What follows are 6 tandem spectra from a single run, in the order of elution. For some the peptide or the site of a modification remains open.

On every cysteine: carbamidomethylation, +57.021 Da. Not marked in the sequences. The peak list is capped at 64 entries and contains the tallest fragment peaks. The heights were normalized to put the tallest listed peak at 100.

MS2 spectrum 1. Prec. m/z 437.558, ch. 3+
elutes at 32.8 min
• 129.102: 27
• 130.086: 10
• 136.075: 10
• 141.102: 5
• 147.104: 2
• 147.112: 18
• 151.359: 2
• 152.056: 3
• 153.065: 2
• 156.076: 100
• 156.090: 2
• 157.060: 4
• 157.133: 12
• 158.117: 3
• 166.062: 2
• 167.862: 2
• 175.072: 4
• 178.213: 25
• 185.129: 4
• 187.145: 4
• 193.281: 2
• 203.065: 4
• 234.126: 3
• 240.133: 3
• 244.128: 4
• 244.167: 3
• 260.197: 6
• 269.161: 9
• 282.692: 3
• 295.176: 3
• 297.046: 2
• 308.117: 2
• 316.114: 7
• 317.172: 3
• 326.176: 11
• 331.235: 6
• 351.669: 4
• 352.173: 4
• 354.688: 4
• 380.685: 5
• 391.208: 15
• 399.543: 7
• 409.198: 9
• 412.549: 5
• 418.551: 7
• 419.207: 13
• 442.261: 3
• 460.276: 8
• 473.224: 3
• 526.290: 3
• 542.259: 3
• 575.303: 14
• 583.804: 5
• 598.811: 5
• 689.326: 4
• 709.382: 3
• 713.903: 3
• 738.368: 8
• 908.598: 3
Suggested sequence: SDKK[+114.0429]YDEAIK, 0.60 / SDK[+114.0429]KYDEAIK, 0.40
Same sequence; the site is what is uncertain.
Annotated peaks, taking the likeliest candidate: 129.102 y1-H2O | 130.086 y1-NH3 | 136.075 imm Y | 147.112 y1 | 175.072 a2 | 203.065 b2 | 260.197 y2 | 316.114 internal DEA | 331.235 y3 | 442.261 y4-H2O | 460.276 y4 | 575.303 y5 | 738.368 y6

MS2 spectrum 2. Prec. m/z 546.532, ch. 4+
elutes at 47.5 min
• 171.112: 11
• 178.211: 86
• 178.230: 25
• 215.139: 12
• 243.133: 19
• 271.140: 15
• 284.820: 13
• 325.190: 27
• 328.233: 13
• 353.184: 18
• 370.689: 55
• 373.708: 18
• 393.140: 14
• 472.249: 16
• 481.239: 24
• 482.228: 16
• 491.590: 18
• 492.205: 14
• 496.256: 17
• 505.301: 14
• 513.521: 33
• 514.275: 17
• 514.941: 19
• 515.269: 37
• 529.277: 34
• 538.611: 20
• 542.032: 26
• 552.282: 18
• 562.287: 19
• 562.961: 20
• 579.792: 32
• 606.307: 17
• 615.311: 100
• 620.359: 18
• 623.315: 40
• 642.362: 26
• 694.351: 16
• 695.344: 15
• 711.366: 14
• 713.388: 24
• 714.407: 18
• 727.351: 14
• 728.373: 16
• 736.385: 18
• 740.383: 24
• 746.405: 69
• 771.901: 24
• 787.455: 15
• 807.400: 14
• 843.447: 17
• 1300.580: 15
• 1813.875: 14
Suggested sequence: QAGLEAAAK[+114.0429]ATSSHPNSTSLK, 0.90
Formula: C90H151N29O34; Share of listed intensity explained: 50%
Annotated peaks: 171.112 internal GL | 215.139 internal LE-CO | 243.133 internal LE | 353.184 y10+++ | 373.708 y7++ | 481.239 b5-H2O | 482.228 b5-NH3 | 514.941 y14+++ | 529.277 y10++ | 538.611 y15+++ | 542.032 precursor-H2O++++ | 552.282 b6-H2O | 562.287 y16+++ | 579.792 y11++ | 606.307 y12-H2O++ | 615.311 y12++ | 623.315 b7-H2O | 694.351 b8-H2O | 695.344 b8-NH3 | 728.373 precursor+++ | 736.385 y13++ | 746.405 y7 | 771.901 y14++ | 807.400 y15++ | 1813.875 y17

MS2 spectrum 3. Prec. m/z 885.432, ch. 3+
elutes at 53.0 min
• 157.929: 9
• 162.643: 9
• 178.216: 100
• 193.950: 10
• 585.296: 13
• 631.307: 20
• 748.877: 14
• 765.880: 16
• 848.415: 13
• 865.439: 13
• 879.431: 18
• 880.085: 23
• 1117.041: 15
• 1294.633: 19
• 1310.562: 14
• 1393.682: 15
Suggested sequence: ERHPGSFDVVHVK[+114.0429]DANGNSFATR, 0.60
Annotated peaks: 631.307 b11++ | 765.880 y13++ | 848.415 y8-H2O | 879.431 precursor-H2O+++ | 1294.633 y11 | 1393.682 y12

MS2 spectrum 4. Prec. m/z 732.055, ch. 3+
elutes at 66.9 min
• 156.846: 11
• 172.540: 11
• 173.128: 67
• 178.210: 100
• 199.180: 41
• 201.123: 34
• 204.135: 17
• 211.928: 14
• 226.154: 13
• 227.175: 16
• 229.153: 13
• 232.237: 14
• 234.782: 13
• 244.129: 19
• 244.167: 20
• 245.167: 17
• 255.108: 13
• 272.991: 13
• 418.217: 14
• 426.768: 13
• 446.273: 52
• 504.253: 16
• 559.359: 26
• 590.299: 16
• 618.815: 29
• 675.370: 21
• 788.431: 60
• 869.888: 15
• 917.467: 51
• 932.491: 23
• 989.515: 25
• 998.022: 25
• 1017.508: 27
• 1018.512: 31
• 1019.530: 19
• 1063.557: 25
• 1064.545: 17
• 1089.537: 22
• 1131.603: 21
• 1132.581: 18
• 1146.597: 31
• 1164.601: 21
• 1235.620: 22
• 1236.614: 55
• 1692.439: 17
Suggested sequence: SIIQQHNLETLENDIK[+114.0429]GK, 0.90
Formula: C93H156N28O33; Share of listed intensity explained: 35%
Annotated peaks: 173.128 a2 | 201.123 b2 | 204.135 y2 | 446.273 y3 | 559.359 y4 | 788.431 y6 | 917.467 y7 | 1063.557 b9 | 1131.603 y9 | 1146.597 b10-H2O | 1164.601 b10

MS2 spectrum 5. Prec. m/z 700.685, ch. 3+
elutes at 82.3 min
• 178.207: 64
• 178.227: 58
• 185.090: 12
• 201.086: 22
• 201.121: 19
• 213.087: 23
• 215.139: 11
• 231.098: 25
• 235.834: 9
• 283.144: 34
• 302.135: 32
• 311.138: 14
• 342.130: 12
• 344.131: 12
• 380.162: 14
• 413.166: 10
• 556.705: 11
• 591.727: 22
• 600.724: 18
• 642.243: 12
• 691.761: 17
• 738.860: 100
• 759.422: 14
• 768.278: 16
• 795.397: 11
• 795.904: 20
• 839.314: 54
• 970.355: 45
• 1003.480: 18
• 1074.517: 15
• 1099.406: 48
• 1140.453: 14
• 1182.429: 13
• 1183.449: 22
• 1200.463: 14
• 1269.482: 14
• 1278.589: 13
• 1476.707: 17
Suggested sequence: YFSLIPTGFADEDINK[+114.0429]R, 0.90
Formula: C95H142N24O30; Share of listed intensity explained: 27%
Annotated peaks: 283.144 a2 | 311.138 b2 | 380.162 b3-H2O | 738.860 y12++ | 795.397 y13++ | 795.904 y13++ isotope | 1003.480 y7 | 1074.517 y8 | 1476.707 y12

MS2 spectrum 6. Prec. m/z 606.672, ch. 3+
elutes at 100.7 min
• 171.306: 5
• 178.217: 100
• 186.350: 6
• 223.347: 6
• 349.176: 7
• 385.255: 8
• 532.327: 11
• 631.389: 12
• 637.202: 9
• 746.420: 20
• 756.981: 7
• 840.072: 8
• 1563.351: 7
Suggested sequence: EMK[+114.0429]PVIFLDVFLPR, 0.90
Formula: C86H136N20O21S; Share of listed intensity explained: 25%
Annotated peaks: 385.255 y3 | 532.327 y4 | 631.389 y5 | 746.420 y6

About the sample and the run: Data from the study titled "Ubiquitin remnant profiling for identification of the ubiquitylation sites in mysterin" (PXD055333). The sample analysed here came from Homo sapiens. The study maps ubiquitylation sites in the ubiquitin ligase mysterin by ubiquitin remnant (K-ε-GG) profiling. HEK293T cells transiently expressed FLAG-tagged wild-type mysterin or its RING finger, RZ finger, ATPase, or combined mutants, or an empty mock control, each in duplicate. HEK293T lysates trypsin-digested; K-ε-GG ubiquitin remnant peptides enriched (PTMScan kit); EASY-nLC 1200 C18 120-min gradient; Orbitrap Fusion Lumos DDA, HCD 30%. Proteolysis was carried out with trypsin. Acquisition: HCD on Orbitrap Fusion Lumos.